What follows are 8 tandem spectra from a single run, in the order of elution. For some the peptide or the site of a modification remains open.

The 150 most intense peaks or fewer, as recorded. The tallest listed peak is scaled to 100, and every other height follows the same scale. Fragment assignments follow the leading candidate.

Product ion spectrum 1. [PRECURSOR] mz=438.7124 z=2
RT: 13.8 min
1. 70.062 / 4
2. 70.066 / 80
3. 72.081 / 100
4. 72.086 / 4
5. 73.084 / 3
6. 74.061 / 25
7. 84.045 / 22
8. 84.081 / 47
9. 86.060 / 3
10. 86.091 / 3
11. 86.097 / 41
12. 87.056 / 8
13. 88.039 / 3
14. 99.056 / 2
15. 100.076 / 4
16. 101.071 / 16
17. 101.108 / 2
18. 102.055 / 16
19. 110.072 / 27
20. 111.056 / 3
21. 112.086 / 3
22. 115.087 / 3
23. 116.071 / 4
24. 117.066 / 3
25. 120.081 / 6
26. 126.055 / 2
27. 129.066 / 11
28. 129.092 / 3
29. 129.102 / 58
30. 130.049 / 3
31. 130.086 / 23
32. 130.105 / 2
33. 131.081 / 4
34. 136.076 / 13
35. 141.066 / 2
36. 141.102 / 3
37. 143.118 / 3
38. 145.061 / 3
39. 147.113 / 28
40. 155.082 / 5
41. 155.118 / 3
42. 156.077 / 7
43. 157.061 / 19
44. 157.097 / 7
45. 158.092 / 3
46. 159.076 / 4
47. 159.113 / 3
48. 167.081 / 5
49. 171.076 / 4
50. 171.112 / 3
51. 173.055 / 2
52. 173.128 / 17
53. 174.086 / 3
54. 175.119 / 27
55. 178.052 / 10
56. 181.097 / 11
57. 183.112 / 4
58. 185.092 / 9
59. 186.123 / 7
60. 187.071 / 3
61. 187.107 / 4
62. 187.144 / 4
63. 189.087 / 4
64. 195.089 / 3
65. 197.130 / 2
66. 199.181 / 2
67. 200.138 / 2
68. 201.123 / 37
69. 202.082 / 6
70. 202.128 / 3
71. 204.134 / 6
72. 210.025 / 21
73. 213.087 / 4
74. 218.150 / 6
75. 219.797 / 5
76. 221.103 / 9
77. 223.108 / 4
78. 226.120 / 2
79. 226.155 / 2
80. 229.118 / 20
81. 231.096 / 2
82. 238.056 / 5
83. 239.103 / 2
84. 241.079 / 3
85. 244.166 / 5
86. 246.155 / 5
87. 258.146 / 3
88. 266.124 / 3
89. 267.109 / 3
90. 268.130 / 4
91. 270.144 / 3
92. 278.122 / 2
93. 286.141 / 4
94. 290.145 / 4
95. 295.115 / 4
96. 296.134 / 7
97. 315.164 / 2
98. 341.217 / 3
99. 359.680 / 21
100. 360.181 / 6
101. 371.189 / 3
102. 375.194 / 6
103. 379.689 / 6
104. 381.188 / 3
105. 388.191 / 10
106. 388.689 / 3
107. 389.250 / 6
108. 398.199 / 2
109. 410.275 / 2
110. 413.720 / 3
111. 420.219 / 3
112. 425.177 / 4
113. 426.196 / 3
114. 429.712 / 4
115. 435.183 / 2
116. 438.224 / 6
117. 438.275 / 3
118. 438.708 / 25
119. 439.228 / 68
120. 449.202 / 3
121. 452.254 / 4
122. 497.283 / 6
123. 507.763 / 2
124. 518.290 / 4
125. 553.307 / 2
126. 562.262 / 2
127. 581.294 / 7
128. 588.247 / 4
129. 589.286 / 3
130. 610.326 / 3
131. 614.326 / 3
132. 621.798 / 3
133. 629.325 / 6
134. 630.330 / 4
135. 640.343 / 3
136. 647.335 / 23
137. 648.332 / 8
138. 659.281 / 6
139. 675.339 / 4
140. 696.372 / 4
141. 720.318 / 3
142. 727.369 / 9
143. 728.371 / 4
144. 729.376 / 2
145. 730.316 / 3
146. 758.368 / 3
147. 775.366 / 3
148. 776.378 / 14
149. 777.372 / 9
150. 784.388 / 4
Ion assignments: [(147.113, "y1"), (218.150, "y2"), (452.254, "y4"), (581.294, "y5"), (359.680, "y6(2+)"), (775.366, "y7"), (388.191, "y7(2+)"), (159.076, "b2"), (296.134, "b3"), (425.177, "b4"), (588.247, "b5"), (659.281, "b6"), (730.316, "b7"), (129.102, "y1-H2O"), (130.086, "y1-NH3"), (200.138, "y2-H2O"), (201.123, "y2-NH3"), (141.066, "b2-H2O"), (278.122, "b3-H2O"), (74.061, "a1"), (131.081, "a2"), (429.712, "prec-H2O(2+)"), (84.045, "E-H2O immonium"), (84.081, "K-NH3 immonium"), (101.108, "K immonium"), (102.055, "E immonium"), (110.072, "H immonium"), (136.076, "Y immonium"), (130.105, "y1-H2O M+1"), (202.128, "y2-NH3 M+1"), (360.181, "y6(2+) M+1")]
Candidate peptides: {"TGHEYAAK": 0.99}
Formula: C38H57N11O13 | Organism: Homo sapiens | Peptide ends: one end was not made by the enzyme

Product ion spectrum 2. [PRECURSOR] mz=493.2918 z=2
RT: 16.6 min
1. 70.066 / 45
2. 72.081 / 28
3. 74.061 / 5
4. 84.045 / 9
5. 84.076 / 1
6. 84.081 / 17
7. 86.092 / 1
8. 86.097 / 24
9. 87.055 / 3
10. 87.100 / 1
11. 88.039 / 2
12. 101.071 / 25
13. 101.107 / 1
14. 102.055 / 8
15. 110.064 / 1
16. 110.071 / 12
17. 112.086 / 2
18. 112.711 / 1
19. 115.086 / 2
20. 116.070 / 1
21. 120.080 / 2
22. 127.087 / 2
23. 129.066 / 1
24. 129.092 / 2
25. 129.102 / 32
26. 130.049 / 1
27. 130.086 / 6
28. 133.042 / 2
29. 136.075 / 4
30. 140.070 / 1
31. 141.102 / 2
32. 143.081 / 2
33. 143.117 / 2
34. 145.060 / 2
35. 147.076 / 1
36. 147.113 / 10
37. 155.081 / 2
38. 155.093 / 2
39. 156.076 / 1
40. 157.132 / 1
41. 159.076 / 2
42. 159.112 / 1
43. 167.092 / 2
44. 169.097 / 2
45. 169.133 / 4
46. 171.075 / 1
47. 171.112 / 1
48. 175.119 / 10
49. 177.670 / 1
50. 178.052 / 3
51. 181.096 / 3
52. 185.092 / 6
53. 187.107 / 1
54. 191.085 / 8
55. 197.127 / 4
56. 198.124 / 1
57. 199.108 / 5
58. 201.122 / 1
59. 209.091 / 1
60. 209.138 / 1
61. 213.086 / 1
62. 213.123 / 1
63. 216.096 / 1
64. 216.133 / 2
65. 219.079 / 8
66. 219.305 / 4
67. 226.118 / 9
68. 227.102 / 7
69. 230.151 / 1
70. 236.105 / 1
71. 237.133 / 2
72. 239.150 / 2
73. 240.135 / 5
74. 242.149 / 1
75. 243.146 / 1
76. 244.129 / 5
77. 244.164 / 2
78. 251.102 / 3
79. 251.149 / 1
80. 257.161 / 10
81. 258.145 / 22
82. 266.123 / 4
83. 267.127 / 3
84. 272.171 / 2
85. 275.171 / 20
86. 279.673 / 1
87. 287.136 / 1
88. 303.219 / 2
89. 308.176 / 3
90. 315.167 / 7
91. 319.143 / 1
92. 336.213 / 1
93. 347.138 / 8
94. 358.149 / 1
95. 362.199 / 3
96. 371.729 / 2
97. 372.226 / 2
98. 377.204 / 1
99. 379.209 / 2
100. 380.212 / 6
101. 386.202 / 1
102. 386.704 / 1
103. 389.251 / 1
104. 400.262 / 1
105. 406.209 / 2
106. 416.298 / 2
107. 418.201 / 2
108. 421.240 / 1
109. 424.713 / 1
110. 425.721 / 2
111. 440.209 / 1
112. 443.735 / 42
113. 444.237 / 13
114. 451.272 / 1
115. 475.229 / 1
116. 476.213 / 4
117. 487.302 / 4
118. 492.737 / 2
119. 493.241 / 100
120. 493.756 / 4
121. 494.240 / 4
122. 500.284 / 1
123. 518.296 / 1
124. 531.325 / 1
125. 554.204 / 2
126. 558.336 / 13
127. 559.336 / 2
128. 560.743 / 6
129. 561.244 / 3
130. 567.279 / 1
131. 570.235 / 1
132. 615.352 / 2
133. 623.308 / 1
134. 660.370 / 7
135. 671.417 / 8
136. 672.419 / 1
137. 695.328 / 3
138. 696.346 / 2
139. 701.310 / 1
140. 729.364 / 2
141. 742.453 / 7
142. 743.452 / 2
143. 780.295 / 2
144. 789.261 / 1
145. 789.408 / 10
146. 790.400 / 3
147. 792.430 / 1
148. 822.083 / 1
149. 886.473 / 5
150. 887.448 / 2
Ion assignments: [(175.119, "y1"), (272.171, "y2"), (400.262, "y3"), (487.302, "y4"), (558.336, "y5"), (279.673, "y5(2+)"), (671.417, "y6"), (336.213, "y6(2+)"), (742.453, "y7"), (371.729, "y7(2+)"), (145.060, "b2"), (244.129, "b3"), (315.167, "b4"), (226.118, "b3-H2O"), (216.133, "a3"), (240.135, "internal SVA-H2O"), (258.145, "internal SVA"), (70.066, "P immonium"), (72.081, "V immonium"), (84.081, "K-NH3 immonium"), (86.097, "L/I immonium"), (101.107, "K immonium"), (112.086, "R-NH3 immonium"), (87.100, "L/I immonium M+1"), (559.336, "y5 M+1"), (672.419, "y6 M+1"), (743.452, "y7 M+1")]
Candidate peptides: {"GSVAIASKPR": 0.75}

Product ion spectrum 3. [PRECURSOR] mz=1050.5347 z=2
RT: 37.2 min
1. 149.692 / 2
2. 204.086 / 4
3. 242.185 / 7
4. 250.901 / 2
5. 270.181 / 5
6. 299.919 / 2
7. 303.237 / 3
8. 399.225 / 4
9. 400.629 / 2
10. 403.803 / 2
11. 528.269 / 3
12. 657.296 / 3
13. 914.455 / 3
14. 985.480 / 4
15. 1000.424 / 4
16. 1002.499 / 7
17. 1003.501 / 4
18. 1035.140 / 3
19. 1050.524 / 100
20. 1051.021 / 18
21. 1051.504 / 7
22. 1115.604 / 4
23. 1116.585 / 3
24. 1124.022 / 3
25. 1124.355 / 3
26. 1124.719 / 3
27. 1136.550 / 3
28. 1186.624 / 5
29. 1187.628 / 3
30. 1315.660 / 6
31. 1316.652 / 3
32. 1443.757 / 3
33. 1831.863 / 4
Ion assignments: [(1002.499, "y8"), (1186.624, "y10"), (1315.660, "y11"), (1443.757, "y12"), (270.181, "b2"), (399.225, "b3"), (528.269, "b4"), (914.455, "b7"), (985.480, "b8"), (242.185, "a2"), (1003.501, "y8 M+1"), (1187.628, "y10 M+1")]
Candidate peptides: {"[+57.0215]-VLEEEKEAINQETVQQR": 0.65}

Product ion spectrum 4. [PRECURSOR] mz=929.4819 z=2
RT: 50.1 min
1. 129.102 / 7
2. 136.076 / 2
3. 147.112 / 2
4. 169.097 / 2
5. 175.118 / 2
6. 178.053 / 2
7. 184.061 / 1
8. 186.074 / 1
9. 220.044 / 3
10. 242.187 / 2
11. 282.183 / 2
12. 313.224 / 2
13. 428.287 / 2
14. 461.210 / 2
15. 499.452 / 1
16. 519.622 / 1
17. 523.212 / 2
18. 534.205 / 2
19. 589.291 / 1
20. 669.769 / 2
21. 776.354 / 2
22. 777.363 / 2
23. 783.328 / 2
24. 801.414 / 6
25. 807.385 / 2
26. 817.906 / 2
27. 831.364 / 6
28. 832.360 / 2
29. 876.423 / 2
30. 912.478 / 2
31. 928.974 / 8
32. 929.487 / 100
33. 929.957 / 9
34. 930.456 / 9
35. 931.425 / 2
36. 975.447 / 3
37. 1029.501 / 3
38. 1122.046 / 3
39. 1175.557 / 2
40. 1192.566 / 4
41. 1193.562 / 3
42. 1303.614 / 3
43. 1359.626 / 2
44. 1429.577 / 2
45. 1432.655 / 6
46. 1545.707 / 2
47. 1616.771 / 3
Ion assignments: [(175.118, "y1"), (589.291, "y5"), (975.447, "y8"), (1175.557, "y10"), (1303.614, "y11"), (1432.655, "y12"), (1616.771, "y14"), (242.187, "b2"), (313.224, "b3"), (929.487, "prec(2+)")]
Candidate peptides: {"LKAIEQSIEQEEGLN[+0.9840]R": 0.85}
Formula: C78H132N22O30 | Organism: Homo sapiens

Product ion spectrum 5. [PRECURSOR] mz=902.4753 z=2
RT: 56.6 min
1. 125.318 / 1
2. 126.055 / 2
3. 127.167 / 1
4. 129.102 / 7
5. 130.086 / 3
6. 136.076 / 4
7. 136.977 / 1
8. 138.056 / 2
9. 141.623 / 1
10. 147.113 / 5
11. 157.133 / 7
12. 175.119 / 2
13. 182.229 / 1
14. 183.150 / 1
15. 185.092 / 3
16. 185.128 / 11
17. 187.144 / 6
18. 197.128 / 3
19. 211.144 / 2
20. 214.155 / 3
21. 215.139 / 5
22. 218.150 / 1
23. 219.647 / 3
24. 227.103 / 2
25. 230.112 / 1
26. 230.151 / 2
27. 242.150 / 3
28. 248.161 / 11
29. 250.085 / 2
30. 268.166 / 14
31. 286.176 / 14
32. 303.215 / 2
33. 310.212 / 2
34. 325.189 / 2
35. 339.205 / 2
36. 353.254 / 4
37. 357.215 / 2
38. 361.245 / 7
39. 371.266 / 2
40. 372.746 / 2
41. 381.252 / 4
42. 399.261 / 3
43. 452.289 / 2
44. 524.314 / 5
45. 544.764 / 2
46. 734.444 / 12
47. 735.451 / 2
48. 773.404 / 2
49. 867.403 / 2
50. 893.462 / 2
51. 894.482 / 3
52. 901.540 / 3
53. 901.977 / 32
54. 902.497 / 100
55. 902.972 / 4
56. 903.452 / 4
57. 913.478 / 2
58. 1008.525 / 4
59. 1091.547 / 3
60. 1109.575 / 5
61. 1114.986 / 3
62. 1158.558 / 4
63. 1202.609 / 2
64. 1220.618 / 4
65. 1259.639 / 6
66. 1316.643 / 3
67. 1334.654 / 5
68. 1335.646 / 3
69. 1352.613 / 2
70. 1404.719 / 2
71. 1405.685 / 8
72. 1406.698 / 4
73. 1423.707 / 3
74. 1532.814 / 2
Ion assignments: [(147.113, "y1"), (248.161, "y2"), (361.245, "y3"), (524.314, "y4"), (734.444, "y6"), (894.482, "y7"), (1008.525, "y8"), (1109.575, "y9"), (1220.618, "y10"), (1334.654, "y11"), (1405.685, "y12"), (185.128, "b2"), (286.176, "b3"), (399.261, "b4"), (129.102, "y1-H2O"), (130.086, "y1-NH3"), (230.151, "y2-H2O"), (1091.547, "y9-H2O"), (1202.609, "y10-H2O"), (1316.643, "y11-H2O"), (268.166, "b3-H2O"), (381.252, "b4-H2O"), (452.289, "b5-H2O"), (157.133, "a2"), (371.266, "a4"), (893.462, "prec-H2O(2+)"), (183.150, "internal PL-CO"), (187.144, "internal IT-CO"), (197.128, "internal IT-H2O"), (211.144, "internal PL"), (215.139, "internal IT"), (136.076, "Y immonium"), (735.451, "y6 M+1"), (1406.698, "y12 M+1")]
Candidate peptides: {"AITIANQ[-17.0265]TNC[+57.0215]PLYITK": 0.55, "AITIAN[-17.0265]QTNC[+57.0215]PLYITK": 0.20}

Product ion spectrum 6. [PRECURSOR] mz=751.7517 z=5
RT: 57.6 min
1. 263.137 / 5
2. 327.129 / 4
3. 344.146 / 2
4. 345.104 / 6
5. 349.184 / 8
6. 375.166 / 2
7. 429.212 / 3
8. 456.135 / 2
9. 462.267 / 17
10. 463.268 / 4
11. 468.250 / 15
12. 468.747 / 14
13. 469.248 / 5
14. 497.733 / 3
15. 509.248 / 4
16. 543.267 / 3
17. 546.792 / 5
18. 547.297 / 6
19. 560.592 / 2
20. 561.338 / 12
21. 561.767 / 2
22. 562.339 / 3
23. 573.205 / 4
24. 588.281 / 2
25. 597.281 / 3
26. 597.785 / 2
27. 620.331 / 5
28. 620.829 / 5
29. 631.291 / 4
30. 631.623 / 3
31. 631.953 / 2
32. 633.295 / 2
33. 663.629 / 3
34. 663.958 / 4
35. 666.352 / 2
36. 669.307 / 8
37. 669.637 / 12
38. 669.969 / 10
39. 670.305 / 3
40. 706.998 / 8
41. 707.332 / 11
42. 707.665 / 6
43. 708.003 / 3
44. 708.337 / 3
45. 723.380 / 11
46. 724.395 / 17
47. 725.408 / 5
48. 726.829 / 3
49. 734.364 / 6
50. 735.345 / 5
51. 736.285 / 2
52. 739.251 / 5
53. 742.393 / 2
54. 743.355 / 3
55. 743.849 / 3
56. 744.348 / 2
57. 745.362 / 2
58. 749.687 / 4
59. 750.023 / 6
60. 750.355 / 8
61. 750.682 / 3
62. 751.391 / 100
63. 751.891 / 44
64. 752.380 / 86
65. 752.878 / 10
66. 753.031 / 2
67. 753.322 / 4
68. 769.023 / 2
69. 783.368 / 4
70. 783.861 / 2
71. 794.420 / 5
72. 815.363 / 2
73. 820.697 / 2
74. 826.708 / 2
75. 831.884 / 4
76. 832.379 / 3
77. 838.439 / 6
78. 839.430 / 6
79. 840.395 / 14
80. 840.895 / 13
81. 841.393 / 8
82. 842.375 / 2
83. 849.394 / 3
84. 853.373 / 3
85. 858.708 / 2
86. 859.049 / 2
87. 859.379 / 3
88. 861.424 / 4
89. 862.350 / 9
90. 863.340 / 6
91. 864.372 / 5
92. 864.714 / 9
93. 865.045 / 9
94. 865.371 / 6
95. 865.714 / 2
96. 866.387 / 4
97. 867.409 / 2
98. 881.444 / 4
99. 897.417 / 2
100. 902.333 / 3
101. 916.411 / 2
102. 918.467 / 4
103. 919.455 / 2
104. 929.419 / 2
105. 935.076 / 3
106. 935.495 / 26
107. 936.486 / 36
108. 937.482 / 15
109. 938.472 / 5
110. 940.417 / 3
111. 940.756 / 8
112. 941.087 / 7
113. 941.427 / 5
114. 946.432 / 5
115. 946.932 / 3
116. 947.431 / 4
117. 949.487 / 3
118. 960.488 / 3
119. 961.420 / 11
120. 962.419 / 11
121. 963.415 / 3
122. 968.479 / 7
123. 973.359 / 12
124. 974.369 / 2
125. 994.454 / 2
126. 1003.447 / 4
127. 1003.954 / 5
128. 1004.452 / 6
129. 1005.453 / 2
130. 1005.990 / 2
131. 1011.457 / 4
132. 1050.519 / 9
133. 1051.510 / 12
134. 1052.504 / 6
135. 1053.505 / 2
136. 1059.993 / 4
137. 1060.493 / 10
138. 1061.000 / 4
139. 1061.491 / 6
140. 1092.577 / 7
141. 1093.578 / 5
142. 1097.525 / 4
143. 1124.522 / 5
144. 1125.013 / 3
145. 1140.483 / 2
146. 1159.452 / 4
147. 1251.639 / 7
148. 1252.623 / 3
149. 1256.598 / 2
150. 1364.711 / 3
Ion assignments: [(349.184, "y3"), (462.267, "y4"), (561.338, "y5"), (724.395, "y6"), (838.439, "y7"), (935.495, "y8"), (468.250, "y8(2+)"), (1050.519, "y9"), (543.267, "b5"), (842.375, "b8"), (669.307, "b12(2+)"), (726.829, "b13(2+)"), (783.368, "b14(2+)"), (840.395, "b15(2+)"), (560.592, "b15(3+)"), (946.432, "b17(2+)"), (631.291, "b17(3+)"), (1003.447, "b18(2+)"), (1059.993, "b19(2+)"), (706.998, "b19(3+)"), (749.687, "b20(3+)"), (864.372, "b24(3+)"), (940.417, "b26(3+)"), (918.467, "y8-NH3"), (831.884, "b15-NH3(2+)"), (994.454, "b18-H2O(2+)"), (327.129, "internal NPD"), (344.146, "internal DDL"), (345.104, "internal GGDD"), (375.166, "internal PNY"), (463.268, "y4 M+1"), (562.339, "y5 M+1"), (631.623, "b17(3+) M+1"), (631.953, "b17(3+) M+2"), (707.332, "b19(3+) M+1"), (707.665, "b19(3+) M+2"), (708.003, "b19(3+) M+3"), (750.023, "b20(3+) M+1"), (750.355, "b20(3+) M+2"), (832.379, "b15-NH3(2+) M+1"), (840.895, "b15(2+) M+1"), (841.393, "b15(2+) M+2"), (864.714, "b24(3+) M+1"), (865.045, "b24(3+) M+2"), (940.756, "b26(3+) M+1"), (941.087, "b26(3+) M+2"), (941.427, "b26(3+) M+3"), (946.932, "b17(2+) M+1"), (947.431, "b17(2+) M+2"), (1003.954, "b18(2+) M+1"), (1004.452, "b18(2+) M+2"), (1060.493, "b19(2+) M+1"), (1061.000, "b19(2+) M+2")]
Candidate peptides: {"HGGYKPSDEHKTDLNPDNLQGGDDLDPNYVLSSR with an M+1 precursor": 0.30, "HGGYKPSDEHKTDLNPDNLQ[+0.9840]GGDDLDPNYVLSSR": 0.30, "HGGYKPSDEHKTDLNPDN[+0.9840]LQGGDDLDPNYVLSSR": 0.20}
Organism: Homo sapiens

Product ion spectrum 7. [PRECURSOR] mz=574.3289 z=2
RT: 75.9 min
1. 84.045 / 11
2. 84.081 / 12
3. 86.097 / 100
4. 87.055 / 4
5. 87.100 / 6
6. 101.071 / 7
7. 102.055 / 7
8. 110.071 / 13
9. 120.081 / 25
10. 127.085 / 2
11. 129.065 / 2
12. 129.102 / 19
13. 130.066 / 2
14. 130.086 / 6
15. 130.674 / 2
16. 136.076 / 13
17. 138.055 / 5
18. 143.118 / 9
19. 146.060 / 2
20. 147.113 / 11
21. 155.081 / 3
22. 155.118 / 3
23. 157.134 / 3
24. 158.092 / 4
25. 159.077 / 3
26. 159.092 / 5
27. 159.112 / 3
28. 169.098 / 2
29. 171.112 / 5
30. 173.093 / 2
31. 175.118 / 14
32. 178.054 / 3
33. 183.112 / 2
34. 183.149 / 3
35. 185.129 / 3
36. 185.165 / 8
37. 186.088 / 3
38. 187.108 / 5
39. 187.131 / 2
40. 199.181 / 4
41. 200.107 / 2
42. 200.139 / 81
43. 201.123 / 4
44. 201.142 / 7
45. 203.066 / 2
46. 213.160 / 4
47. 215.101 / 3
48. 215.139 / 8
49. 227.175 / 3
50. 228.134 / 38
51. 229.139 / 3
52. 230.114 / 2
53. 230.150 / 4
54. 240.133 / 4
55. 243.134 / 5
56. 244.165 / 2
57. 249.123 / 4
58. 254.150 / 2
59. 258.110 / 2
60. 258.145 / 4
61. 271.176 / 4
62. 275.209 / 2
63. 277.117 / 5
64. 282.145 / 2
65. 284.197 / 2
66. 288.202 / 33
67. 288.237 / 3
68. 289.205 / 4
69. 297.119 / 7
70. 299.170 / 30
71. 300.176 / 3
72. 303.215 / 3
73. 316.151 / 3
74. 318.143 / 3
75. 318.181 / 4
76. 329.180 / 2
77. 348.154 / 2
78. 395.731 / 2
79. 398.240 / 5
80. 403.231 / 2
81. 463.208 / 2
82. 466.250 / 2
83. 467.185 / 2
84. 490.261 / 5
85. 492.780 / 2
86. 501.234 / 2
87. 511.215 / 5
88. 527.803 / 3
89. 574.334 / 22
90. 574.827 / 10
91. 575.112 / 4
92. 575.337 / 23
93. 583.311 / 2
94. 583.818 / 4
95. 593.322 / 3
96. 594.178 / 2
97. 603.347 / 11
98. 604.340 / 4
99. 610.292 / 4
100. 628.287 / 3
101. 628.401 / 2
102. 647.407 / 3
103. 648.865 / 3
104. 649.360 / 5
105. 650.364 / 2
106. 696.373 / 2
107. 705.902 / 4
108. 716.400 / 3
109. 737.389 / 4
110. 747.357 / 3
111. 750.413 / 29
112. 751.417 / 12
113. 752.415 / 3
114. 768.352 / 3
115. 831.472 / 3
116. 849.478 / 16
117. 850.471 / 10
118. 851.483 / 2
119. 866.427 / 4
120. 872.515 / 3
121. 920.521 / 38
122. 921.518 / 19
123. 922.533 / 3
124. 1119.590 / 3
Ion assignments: [(175.118, "y1"), (288.202, "y2"), (403.231, "y3"), (490.261, "y4"), (603.347, "y5"), (750.413, "y6"), (849.478, "y7"), (920.521, "y8"), (228.134, "b2"), (299.170, "b3"), (398.240, "b4"), (158.092, "y1-NH3"), (831.472, "y7-H2O"), (87.055, "a1"), (200.139, "a2"), (271.176, "a3"), (143.118, "internal AV-CO"), (157.134, "internal LA-CO"), (171.112, "internal AV"), (183.112, "internal IS-H2O"), (185.129, "internal LA"), (201.123, "internal IS"), (203.066, "internal SD"), (284.197, "internal LAV"), (316.151, "internal ISD"), (318.181, "internal AVF"), (86.097, "L/I immonium"), (120.081, "F immonium"), (87.100, "L/I immonium M+1"), (201.142, "a2 M+1"), (229.139, "b2 M+1"), (289.205, "y2 M+1"), (300.176, "b3 M+1"), (751.417, "y6 M+1"), (752.415, "y6 M+2"), (921.518, "y8 M+1")]
Candidate peptides: {"[+57.0215]-GLAVFISDIR": 0.65}

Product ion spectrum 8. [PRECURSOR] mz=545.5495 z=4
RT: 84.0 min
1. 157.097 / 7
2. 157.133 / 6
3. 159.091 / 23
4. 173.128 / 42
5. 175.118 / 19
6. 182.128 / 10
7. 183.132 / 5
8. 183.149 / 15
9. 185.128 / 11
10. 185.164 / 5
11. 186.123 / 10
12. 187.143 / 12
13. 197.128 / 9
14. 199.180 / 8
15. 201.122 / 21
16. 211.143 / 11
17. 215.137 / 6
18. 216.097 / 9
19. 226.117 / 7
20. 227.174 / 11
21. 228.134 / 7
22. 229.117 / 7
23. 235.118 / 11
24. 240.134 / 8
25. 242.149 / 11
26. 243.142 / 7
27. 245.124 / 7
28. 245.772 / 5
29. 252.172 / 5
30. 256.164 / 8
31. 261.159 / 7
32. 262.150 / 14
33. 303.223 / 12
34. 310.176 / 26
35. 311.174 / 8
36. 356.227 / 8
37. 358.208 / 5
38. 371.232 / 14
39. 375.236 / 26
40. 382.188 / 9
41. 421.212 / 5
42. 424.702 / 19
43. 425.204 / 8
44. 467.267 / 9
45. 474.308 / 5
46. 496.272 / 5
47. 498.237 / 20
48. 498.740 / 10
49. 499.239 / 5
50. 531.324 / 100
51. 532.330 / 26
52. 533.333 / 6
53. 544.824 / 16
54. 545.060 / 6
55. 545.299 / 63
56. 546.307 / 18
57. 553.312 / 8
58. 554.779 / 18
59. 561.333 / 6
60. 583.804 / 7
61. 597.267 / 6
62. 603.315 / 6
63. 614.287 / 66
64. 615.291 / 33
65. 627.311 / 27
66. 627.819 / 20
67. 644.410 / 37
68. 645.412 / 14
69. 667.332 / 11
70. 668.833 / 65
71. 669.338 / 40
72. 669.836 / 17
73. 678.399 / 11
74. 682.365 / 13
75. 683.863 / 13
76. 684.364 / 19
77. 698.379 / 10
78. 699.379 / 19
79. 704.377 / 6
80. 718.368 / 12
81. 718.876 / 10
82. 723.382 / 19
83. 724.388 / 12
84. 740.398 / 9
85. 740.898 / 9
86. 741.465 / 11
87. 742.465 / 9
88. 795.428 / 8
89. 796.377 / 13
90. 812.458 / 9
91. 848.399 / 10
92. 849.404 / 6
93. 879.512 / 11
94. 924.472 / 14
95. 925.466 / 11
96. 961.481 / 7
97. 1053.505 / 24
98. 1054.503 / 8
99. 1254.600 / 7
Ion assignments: [(310.176, "y2"), (667.332, "y5"), (796.377, "y6"), (924.472, "y7"), (1053.505, "y8"), (583.804, "y9(2+)"), (627.311, "y10(2+)"), (683.863, "y11(2+)"), (740.398, "y12(2+)"), (243.142, "b2"), (356.227, "b3"), (699.379, "b6"), (812.458, "b7"), (421.212, "y3-H2O"), (226.117, "b2-NH3"), (467.267, "b4-NH3"), (553.312, "b5-H2O"), (682.365, "b6-NH3"), (795.428, "b7-NH3"), (545.299, "prec(4+)"), (371.232, "internal IEK"), (684.364, "y11(2+) M+1"), (740.898, "y12(2+) M+1"), (1054.503, "y8 M+1")]
Candidate peptides: {"NKLQSQLLSIEKEVEEYK with an M+1 precursor": 0.99}
Formula: C96H160N24O33 | Organism: Homo sapiens

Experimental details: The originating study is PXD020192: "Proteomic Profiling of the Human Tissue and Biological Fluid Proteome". Species of origin: Homo sapiens. Experimental condition: material: frontal cortex; clinical group: normal. Proteins were subjected to digestion with trypsin. Fragment spectra were generated by HCD and measured on Q Exactive HF.